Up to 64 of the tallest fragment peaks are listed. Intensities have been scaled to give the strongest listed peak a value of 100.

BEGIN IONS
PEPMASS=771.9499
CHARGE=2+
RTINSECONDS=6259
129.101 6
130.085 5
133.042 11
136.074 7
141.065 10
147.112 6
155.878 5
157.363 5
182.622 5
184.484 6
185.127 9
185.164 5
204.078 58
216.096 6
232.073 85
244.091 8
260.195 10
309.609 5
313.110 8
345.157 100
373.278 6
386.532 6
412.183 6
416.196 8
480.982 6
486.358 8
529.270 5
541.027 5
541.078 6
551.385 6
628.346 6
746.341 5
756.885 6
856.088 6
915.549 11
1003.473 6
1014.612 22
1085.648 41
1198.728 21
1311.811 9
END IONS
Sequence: C[+57.0215]ALLAVDQSVLLLK (0.99)
Molecular formula: C69H123N17O20S
Mass error: +0.1 ppm
Cleavages seen: 9 of 13
Precursor neutral mass: 1541.885 Da
Peptide ends: one end was not made by the enzyme
Fragment matches: 129.101 is y1-H2O; 130.085 is y1-NH3; 133.042 is a1; 147.112 is y1; 185.127 is int. AL; 204.078 is a2; 216.096 is int. QS; 232.073 is b2; 244.091 is int. DQ; 260.195 is y2; 345.157 is b3; 373.278 is y3; 486.358 is y4; 529.270 is b5; 628.346 is b6; 915.549 is y8; 1014.612 is y9; 1085.648 is y10; 1198.728 is y11; 1311.811 is y12

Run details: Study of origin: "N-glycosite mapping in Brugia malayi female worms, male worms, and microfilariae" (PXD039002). The material is from Brugia malayi. Sample conditions: material: whole worms; time: adult female; treatment: PNGase F deglycosylation in 18O water; extract: total tryptic peptides (no enrichment). The peptides come from proteins digested with trypsin. Spectra were acquired by HCD fragmentation; the instrument was Q Exactive.